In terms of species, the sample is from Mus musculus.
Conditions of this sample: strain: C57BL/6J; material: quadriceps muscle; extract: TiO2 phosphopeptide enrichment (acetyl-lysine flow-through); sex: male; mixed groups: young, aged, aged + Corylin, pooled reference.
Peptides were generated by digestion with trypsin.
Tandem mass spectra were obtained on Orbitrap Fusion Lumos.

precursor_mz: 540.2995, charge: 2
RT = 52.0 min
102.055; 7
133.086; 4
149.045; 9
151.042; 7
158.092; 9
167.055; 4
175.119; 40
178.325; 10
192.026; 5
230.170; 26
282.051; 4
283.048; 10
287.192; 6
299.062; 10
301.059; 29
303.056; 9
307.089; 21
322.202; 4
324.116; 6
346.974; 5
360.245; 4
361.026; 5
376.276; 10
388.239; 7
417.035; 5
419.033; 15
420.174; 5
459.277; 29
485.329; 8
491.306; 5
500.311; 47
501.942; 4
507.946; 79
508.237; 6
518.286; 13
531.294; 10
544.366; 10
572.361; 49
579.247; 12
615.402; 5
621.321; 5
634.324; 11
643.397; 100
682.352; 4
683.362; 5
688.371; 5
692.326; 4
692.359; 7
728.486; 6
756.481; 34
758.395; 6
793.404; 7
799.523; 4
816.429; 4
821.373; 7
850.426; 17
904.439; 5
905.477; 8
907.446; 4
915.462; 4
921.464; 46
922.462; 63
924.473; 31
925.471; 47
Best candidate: (+229.16)-GTAIAIC(+45.99)R (99%)
Mass error: +1.3 ppm | Backbone bonds with an ion: 7 of 7 | Protein match: Sarcoplasmic/endoplasmic reticulum calcium ATPase 1 (Atp2a1, Q8R429) | Protein's organism: Mus musculus
Assigned peaks: 158.092 y1-NH3 | 175.119 y1 | 230.170 cleaved tag | 287.192 b1 | 307.089 y2-NH3 | 324.116 y2 | 360.245 a2 | 388.239 b2 | 420.174 y3-NH3 | 459.277 b3 | 508.237 y4 | 531.294 p-H2O++ | 544.366 a4 | 572.361 b4 | 615.402 a5 | 621.321 y5 | 643.397 b5 | 692.359 y6 | 728.486 a6 | 756.481 b6 | 793.404 y7 | 905.477 b7